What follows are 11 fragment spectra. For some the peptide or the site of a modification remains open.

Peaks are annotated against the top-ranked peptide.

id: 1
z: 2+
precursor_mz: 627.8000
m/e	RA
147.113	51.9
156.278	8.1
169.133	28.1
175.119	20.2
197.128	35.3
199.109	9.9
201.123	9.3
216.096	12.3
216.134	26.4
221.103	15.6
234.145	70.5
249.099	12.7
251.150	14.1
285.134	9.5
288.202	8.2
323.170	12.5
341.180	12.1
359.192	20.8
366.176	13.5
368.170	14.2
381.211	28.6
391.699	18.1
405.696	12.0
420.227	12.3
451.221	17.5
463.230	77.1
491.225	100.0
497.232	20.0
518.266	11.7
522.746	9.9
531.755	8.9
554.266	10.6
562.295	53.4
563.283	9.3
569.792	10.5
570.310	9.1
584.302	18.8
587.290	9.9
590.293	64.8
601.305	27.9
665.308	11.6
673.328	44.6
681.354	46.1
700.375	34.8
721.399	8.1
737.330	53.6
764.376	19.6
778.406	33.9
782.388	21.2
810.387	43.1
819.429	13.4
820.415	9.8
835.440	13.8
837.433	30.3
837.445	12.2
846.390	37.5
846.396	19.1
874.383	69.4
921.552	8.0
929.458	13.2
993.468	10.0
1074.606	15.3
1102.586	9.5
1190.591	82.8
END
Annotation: 491.225 [b4] | 463.230 [a4] | 234.145 [y2] | 874.383 [b7] | 590.293 [b5] | 737.330 [b6] | 562.295 [a5] | 147.113 [y1] | 673.328 [b6-CH4SO] | 810.387 [b7-CH4SO] | 846.390 [a7] | 197.128 [a2] | 700.375 [y6-CH4SO] | 837.433 [y7-CH4SO] | 381.211 [y3] | 601.305 [y5-CH4SO] | 216.134 [y2-H2O] | 764.376 [y6] | 451.221 [y7++] | 366.176 [int EHV] | 518.266 [y4] | 665.308 [y5] | 563.283 [y9-H2O++]
Putative peptide: (pyro)-QLEHVM(ox)HFSK
Confidence: 99%
Close rivals: -
Calculated monoisotopic mass: 1253.5863 Da; Precursor mass error: -0.7 ppm; From protein: Transcription intermediary factor 1-alpha (TRIM24, O15164)

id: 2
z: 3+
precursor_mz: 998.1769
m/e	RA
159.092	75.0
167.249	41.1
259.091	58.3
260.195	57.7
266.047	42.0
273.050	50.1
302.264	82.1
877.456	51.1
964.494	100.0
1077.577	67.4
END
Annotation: 964.494 [y10] | 159.092 [immonium W] | 1077.577 [y11] | 259.091 [b2] | 260.195 [y2] | 877.456 [y9]
Putative peptide: EEWVATVTQLLM(ox)GIEQALSADSSGSILK
Confidence: 60%
Close rivals: something else (confidence 40%)

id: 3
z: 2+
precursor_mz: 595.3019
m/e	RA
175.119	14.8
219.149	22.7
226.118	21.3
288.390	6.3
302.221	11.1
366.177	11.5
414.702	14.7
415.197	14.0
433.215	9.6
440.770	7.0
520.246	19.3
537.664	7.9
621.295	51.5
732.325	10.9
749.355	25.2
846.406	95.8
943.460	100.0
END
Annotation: 943.460 [y9] | 846.406 [y8] | 621.295 [y6] | 749.355 [y7] | 219.149 [a2] | 226.118 [int PQ] | 520.246 [y5] | 175.119 [y1] | 414.702 [y8-H2O++] | 366.177 [y7-H2O++] | 732.325 [y7-NH3] | 433.215 [y4]
Putative peptide: FVPPQTSSGNR
Confidence: 99%
Close rivals: -
Calculated monoisotopic mass: 1188.5887 Da; Precursor mass error: +0.4 ppm; From protein: Nipped-B-like protein (NIPBL, Q6KC79)

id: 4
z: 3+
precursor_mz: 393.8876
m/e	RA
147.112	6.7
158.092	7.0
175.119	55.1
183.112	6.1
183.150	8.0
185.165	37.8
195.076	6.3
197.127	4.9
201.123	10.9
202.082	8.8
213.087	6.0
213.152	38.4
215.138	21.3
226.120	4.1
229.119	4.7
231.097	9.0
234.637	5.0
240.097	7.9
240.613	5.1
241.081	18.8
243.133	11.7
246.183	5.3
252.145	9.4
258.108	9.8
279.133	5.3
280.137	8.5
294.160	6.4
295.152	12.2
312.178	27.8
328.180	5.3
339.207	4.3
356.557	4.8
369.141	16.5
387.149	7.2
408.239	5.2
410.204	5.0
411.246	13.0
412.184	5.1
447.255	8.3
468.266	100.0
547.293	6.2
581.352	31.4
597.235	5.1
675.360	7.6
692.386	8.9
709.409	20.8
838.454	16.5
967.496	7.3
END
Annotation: 468.266 [y4] | 175.119 [y1] | 185.165 [a2] | 581.352 [y5] | 312.178 [y2] | 215.138 [int LE-CO] | 709.409 [y6] | 838.454 [y7] | 369.141 [int EEQ-H2O] | 411.246 [y3] | 295.152 [y2-NH3] | 243.133 [int LE] | 258.108 [int EQ] | 692.386 [y6-NH3] | 240.097 [int EQ-H2O] | 967.496 [y8] | 387.149 [int EEQ] | 158.092 [y1-NH3] | 234.637 [y4++]
Putative peptide: VLEEQIGVHR
Confidence: 99%
Close rivals: -
Calculated monoisotopic mass: 1178.6408 Da; Precursor mass error: +0.2 ppm; From protein: Histone-lysine N-methyltransferase 2D (KMT2D, O14686)

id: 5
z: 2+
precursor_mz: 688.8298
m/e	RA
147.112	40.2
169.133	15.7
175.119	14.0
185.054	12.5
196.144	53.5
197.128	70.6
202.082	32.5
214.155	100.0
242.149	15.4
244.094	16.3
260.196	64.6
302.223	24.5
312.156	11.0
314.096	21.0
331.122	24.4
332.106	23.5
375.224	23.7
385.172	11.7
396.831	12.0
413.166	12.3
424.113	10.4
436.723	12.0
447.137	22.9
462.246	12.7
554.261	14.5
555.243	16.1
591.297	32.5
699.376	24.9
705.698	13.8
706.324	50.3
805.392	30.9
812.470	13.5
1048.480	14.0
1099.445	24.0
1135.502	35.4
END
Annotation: 214.155 [a2] | 260.196 [y2] | 706.324 [y6] | 147.112 [y1] | 1135.502 [y10] | 202.082 [int SN] | 591.297 [y5] | 805.392 [y7] | 331.122 [int SNE] | 1099.445 [b10-H2O] | 375.224 [y3] | 332.106 [int DSE] | 447.137 [int DSED] | 314.096 [int DSE-H2O] | 244.094 [int NE] | 555.243 [b5-NH3] | 242.149 [b2] | 554.261 [b5-H2O] | 1048.480 [y9] | 312.156 [b3-NH3]
Putative peptide: QISNEVDSEDLK
Confidence: 99%
Close rivals: -
Calculated monoisotopic mass: 1375.6467 Da; Precursor mass error: -1.2 ppm; From protein: Histone-lysine N-methyltransferase 2C (KMT2C, Q8NEZ4)

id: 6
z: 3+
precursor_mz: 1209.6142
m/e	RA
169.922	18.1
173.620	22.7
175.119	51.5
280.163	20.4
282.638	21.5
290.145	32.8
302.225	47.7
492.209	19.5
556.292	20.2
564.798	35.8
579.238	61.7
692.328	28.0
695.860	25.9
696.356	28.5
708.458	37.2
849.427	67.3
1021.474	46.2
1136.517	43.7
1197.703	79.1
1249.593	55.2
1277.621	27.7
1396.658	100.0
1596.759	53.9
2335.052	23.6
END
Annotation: 1396.658 [y12] | 849.427 [b7] | 579.238 [y5] | 1249.593 [y11] | 1596.759 [y14] | 175.119 [y1] | 1021.474 [y9] | 1136.517 [y10] | 564.798 [b10-H2O++] | 290.145 [y2] | 696.356 [b12++ isotope] | 692.328 [y6] | 1277.621 [b11] | 695.860 [b12++] | 492.209 [y4]
Putative peptide: QIHNQDLPLSMIVAIDEISLFLDTEVLSSDDR
Confidence: 90%
Close rivals: -
Calculated monoisotopic mass: 3625.8185 Da; Precursor mass error: +0.6 ppm; From protein: Pogo transposable element with ZNF domain (POGZ, Q7Z3K3)

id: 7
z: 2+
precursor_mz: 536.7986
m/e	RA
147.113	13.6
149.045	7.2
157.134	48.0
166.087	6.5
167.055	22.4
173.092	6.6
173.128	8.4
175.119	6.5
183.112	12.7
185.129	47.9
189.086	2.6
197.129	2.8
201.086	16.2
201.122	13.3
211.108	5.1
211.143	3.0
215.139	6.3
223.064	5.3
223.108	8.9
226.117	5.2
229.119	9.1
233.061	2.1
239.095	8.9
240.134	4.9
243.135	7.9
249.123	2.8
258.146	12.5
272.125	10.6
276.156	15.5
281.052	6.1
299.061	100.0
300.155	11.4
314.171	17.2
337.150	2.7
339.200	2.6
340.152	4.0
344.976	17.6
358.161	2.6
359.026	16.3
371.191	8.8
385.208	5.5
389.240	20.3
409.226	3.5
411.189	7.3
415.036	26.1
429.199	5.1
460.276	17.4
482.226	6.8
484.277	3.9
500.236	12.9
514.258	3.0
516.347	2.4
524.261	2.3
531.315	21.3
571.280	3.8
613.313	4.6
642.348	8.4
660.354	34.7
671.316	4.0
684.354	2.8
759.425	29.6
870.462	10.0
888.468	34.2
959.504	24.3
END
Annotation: 157.134 [a2] | 185.129 [b2] | 660.354 [y6] | 888.468 [y8] | 759.425 [y7] | 959.504 [y9] | 531.315 [y5] | 389.240 [y3] | 460.276 [y4] | 314.171 [b3] | 201.086 [int AE] | 276.156 [y2] | 147.113 [y1] | 201.122 [int EV-CO] | 258.146 [y2-H2O] | 300.155 [int AEV] | 272.125 [int EAA] | 870.462 [y8-H2O] | 229.119 [int EV] | 371.191 [int VEAA] | 642.348 [y6-H2O] | 243.135 [int LE] | 173.092 [int AE-CO] | 215.139 [int LE-CO] | 385.208 [int EAAL] | 211.108 [int EV-H2O] | 429.199 [int AEVE] | 613.313 [b6] | 340.152 [int EVE-H2O] | 684.354 [b7] | 358.161 [int EVE]
Putative peptide: LAEVEAALEK
Confidence: 99%
Close rivals: -
Calculated monoisotopic mass: 1071.5812 Da; Precursor mass error: +1.4 ppm; From protein: Plectin (PLEC, Q15149)

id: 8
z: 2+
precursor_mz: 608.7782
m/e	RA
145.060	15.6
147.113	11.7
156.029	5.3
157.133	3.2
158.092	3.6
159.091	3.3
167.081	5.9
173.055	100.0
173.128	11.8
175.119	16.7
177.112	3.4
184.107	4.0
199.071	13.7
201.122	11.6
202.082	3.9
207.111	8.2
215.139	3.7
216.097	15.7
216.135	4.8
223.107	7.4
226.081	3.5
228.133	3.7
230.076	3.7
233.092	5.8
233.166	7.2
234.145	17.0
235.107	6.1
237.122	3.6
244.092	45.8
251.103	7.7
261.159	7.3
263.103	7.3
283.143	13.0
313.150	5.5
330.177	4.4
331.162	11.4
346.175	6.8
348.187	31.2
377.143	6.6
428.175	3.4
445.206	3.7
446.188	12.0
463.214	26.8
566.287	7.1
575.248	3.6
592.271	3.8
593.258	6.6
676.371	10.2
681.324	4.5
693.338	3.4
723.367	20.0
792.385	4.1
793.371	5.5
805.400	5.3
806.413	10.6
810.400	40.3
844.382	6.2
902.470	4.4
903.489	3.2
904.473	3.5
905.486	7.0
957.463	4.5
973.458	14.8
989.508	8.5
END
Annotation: 173.055 [b2] | 244.092 [b3] | 810.400 [y7] | 348.187 [y3] | 463.214 [y4] | 723.367 [y6] | 234.145 [y2] | 216.097 [a3] | 145.060 [a2] | 973.458 [y8] | 446.188 [y4-NH3] | 173.128 [int SL-CO] | 147.113 [y1] | 201.122 [int SL] | 331.162 [y3-NH3] | 207.111 [int AY-CO] | 251.103 [int YS] | 223.107 [int YS-CO] | 263.103 [int FD] | 261.159 [int LF] | 233.166 [int LF-CO] | 593.258 [y5-NH3] | 377.143 [int FDN] | 235.107 [int AY] | 233.092 [int YS-H2O] | 793.371 [y7-NH3] | 216.135 [y2-H2O] | 330.177 [y3-H2O] | 792.385 [y7-H2O] | 202.082 [int NS] | 592.271 [y5-H2O] | 230.076 [int DN] | 445.206 [y4-H2O] | 226.081 [b3-H2O]
Putative peptide: DGAYSLFDNSK
Confidence: 99%
Close rivals: -
Calculated monoisotopic mass: 1215.5408 Da; Precursor mass error: +0.9 ppm; From protein: Mediator of RNA polymerase II transcription subunit 14 (MED14, O60244)

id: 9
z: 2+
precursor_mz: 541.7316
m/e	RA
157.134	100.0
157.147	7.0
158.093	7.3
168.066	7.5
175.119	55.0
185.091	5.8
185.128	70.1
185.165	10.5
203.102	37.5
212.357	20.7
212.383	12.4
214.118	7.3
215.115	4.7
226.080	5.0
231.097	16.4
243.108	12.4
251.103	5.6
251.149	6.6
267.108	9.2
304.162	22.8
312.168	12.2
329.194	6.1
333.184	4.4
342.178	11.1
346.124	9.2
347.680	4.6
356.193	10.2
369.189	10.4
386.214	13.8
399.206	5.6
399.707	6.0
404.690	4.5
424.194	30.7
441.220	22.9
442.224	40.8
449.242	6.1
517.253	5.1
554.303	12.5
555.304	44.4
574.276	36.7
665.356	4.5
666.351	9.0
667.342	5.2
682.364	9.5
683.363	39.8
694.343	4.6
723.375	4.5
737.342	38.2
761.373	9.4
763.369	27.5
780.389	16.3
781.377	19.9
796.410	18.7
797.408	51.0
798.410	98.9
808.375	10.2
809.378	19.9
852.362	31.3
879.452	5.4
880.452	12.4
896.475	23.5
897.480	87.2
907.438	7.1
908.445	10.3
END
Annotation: 175.119 [y1] | 737.342 [y7] | 203.102 [a2] | 574.276 [y6] | 852.362 [y8] | 231.097 [b2] | 386.214 [y4] | 312.168 [y3-NH3] | 369.189 [y4-NH3] | 346.124 [b3] | 158.093 [y1-NH3] | 329.194 [y3] | 517.253 [y5] | 215.115 [y2-NH3]
Putative peptide: TEDYGMGPGR
Confidence: 99%
Close rivals: -
Calculated monoisotopic mass: 1081.4499 Da; Precursor mass error: -1.1 ppm; From protein: Mediator of RNA polymerase II transcription subunit 12 (MED12, Q93074)

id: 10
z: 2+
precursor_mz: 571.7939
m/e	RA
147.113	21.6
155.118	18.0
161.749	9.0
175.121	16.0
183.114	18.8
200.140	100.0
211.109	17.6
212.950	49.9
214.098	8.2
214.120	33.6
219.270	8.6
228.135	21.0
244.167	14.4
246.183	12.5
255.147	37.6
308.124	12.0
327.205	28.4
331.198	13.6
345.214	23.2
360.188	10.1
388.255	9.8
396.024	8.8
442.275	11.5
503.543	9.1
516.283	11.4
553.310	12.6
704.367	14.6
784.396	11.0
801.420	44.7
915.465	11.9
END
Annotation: 200.140 [a2] | 801.420 [y8] | 147.113 [y1] | 228.135 [b2] | 211.109 [b2-NH3] | 704.367 [y7] | 244.167 [y2] | 331.198 [y3] | 915.465 [y9] | 516.283 [y5] | 784.396 [y8-NH3]
Putative peptide: NINPSTANSPK
Confidence: 99%
Close rivals: -
Calculated monoisotopic mass: 1141.5728 Da; Precursor mass error: +0.4 ppm; From protein: Transcriptional coactivator YAP1 (YAP1, P46937)

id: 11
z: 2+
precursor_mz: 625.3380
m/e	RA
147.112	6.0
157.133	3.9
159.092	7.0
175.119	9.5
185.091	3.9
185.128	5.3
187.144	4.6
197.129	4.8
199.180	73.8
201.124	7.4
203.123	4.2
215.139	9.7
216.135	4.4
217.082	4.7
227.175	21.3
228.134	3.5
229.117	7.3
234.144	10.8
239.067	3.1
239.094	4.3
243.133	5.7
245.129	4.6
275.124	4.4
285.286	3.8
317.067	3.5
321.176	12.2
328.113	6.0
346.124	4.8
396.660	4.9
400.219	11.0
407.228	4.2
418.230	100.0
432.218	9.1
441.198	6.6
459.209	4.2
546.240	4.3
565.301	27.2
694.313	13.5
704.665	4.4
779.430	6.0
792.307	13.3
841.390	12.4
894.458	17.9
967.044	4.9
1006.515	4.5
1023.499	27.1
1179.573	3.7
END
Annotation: 418.230 [y4] | 199.180 [a2] | 565.301 [y5] | 1023.499 [y9] | 227.175 [b2] | 894.458 [y8] | 321.176 [y3] | 400.219 [y4-H2O] | 234.144 [y2] | 215.139 [int TL] | 147.112 [y1] | 328.113 [int EDT-H2O] | 779.430 [y7] | 243.133 [int LE] | 197.129 [int TL-H2O] | 346.124 [int EDT] | 217.082 [int DT] | 187.144 [int TL-CO] | 245.129 [int FP] | 216.135 [y2-H2O] | 459.209 [int LEDT] | 185.091 [int PS]
Putative peptide: LLEDTLFPSSK
Confidence: 99%
Close rivals: -
Calculated monoisotopic mass: 1248.6602 Da; Precursor mass error: +1.0 ppm; From protein: Chromosome alignment-maintaining phosphoprotein 1 (CHAMP1, Q96JM3)

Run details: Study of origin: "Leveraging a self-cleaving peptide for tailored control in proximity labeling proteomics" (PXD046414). The sample was obtained from Homo sapiens. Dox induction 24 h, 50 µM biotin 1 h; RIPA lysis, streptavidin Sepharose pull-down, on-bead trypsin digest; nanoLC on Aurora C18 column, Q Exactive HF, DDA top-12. Proteins were subjected to digestion with trypsin. Instrument | Q Exactive HF. Multiply charged fragments may be listed at their singly charged m/z, since the data were charge-deconvoluted.